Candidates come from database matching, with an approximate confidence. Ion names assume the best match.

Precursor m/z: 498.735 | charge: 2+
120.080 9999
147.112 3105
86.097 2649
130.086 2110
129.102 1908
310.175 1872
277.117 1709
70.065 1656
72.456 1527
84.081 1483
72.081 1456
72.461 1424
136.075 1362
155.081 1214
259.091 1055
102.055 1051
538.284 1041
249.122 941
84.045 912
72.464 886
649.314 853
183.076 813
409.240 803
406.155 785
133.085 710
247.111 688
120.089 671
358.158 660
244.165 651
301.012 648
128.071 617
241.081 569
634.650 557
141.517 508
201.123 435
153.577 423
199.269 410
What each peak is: 147.11 y1 +K | 310.18 y2 +Y | 409.24 y3 +V | 538.28 y4 +E | 183.08 b2 +[Gln->pyro-Glu]-QA | 129.10 y1-H2O | 130.09 y1-NH3 | 649.31 y5-H2O | 84.05 a1 | 155.08 a2 | 241.08 int. EE-H2O | 249.12 int. FE-CO | 259.09 int. EE | 277.12 int. FE | 358.16 int. EEV | 72.08 V immonium | 84.08 K-NH3 immonium | 102.06 E immonium | 120.08 F immonium | 136.08 Y immonium
Proposed peptide: [Gln->pyro-Glu]-QAFEEVYK
Chance of being right: 99%
Mods: cyclisation to pyroglutamate on the N-terminus | Theoretical neutral mass: 995.4600 Da | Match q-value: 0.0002 | Protein: Putative Proteasome, alpha subunit (NITMOv2_0804, A0A0K2G8P9) | Protein positions: 107-114 | Species: Nitrospira moscoviensis | Precursor neutral mass: 995.455 Da | Stretches of unproven order: Q1-A2, F3-E4

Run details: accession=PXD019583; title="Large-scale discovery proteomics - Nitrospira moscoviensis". Taxon: Nitrospira moscoviensis. Sample conditions: run type: fraction series; strain: M-1; genome: NZ_CP011801.1; material: cells; medium: NOB mineral salts medium with nitrite; setting: membrane bioreactor, steady state; extract: soluble protein fraction, high pH reversed-phase fractionated; fraction: high pH fraction 2. The proteins were cleaved with trypsin. Tandem mass spectra were obtained on Q Exactive.